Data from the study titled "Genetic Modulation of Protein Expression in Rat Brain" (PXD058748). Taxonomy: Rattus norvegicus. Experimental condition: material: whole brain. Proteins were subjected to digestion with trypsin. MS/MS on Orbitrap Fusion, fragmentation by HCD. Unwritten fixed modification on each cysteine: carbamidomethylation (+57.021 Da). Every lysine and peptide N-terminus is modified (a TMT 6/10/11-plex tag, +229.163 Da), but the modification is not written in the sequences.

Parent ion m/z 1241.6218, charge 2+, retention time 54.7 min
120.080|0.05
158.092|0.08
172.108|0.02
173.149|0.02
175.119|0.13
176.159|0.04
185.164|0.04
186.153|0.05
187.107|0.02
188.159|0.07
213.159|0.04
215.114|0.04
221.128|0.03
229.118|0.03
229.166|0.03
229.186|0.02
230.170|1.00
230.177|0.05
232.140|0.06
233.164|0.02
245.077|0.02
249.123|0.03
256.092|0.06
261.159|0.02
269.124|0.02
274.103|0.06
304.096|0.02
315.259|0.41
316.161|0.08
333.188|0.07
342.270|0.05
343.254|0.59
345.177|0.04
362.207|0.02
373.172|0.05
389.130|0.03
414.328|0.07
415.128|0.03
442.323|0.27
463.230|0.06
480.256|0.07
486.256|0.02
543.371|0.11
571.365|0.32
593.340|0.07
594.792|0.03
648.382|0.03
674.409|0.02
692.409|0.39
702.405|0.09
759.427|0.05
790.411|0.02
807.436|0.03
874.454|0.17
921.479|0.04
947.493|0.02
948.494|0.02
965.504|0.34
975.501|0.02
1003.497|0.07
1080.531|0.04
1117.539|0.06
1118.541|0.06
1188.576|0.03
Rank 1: IVEMGDENATLDGTDVLFTGR
Confidence: 0.99
Mods: only the fixed ones; Formula: C103[13C]4H173N26[15N]O38S; Theoretical neutral mass: 2481.2260 Da; Precursor error: +1.2 ppm; Source protein: Putative hydrolase DDAH2 (Ddah2, Q6MG60); Organism: Rattus norvegicus; Stretches of unproven order: T10-L11, G13-T14
Fragment ions:
y1+	175.119
y2+	232.140
y3+	333.188
y4+	480.256
y5+	593.340
y6+	692.409
y7+	807.436
y9+	965.504
y10+	1080.531
b1+	343.254
b2+	442.323
b3+	571.365
b4+	702.405
b5+	759.427
b6+	874.454
b7+	1003.497
b8+	1117.539
b9+	1188.576
y1-NH3+	158.092
y2-NH3+	215.114
y3-NH3+	316.161
y4-NH3+	463.230
y7-NH3+	790.411
y9-H2O+	947.493
a1+	315.259
a2+	414.328
a3+	543.371
a4+	674.409
a7+	975.501
int(VL-CO)	185.164
int(VL)	213.159
int(FT-CO)	221.128
int(VE)	229.118
int(LF-CO)	233.164
int(DE)	245.077
int(FT)	249.123
int(DGT-H2O)	256.092
int(LF)	261.159
int(DGT)	274.103
int(MGD)	304.096
int(LFT)	362.207
int(GTDV)	373.172
int(DGTD)	389.130
F immonium	120.080
whole tag	230.170
y9-H2O+ 13C	948.494
b8+ 13C	1118.541